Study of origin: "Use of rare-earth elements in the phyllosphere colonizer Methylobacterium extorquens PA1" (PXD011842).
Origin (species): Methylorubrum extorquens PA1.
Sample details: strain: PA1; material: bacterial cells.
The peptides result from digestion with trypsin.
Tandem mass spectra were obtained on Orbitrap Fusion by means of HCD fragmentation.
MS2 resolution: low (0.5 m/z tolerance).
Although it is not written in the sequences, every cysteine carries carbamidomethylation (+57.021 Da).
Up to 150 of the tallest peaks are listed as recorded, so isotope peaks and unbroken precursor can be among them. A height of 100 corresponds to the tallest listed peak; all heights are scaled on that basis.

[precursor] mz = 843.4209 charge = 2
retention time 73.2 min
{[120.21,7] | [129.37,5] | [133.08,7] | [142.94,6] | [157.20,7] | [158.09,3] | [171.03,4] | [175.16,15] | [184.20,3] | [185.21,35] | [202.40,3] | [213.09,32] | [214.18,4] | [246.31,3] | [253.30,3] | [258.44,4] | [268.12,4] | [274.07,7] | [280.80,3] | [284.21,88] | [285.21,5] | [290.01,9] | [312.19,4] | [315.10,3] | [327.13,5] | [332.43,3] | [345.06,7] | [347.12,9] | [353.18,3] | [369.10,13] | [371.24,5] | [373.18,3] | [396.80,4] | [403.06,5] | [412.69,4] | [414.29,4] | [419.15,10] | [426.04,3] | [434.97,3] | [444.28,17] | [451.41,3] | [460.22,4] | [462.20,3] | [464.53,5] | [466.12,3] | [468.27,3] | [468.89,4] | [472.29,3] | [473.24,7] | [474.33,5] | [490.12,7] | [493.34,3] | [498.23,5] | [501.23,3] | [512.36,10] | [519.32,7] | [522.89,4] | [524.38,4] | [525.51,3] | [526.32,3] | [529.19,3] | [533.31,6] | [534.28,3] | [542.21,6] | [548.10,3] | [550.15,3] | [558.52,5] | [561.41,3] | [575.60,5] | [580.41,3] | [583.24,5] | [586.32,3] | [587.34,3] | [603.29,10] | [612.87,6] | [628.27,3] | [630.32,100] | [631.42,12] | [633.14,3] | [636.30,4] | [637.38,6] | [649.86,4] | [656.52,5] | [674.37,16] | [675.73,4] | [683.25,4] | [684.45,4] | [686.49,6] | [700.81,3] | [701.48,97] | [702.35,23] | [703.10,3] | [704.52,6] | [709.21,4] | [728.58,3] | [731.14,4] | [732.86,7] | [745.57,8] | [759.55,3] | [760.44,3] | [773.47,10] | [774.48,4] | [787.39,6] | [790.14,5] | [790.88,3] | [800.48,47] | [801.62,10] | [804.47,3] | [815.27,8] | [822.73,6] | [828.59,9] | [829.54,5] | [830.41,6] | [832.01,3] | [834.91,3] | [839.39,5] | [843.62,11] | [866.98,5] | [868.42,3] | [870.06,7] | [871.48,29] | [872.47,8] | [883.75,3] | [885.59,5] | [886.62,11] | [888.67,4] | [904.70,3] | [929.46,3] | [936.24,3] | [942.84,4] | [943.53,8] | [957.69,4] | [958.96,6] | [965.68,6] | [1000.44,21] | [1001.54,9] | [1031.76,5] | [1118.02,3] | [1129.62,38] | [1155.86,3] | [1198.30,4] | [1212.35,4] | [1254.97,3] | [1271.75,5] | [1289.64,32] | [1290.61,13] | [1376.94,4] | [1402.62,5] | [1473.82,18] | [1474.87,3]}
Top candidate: LVALCEEAVAPWGDR, 99%
Elemental formula: C74H116N20O23S
Explained intensity: 54%
Backbone bonds with an ion: 13 of 14
Measured neutral mass: 1684.827 Da
Order taken from the database: L1-V2
Annotation:
175.16 y1
290.01 y2
347.12 y3
533.31 y4
630.32 y5
701.48 y6
800.48 y7
871.48 y8
1000.44 y9
1129.62 y10
1289.64 y11
1402.62 y12
1473.82 y13
213.09 b2
284.21 b3
686.49 b6
886.62 b8
157.20 y1-H2O
185.21 a2
534.28 y4 M+1
631.42 y5 M+1
702.35 y6 M+1
801.62 y7 M+1
872.47 y8 M+1
1001.54 y9 M+1
1290.61 y11 M+1
1474.87 y13 M+1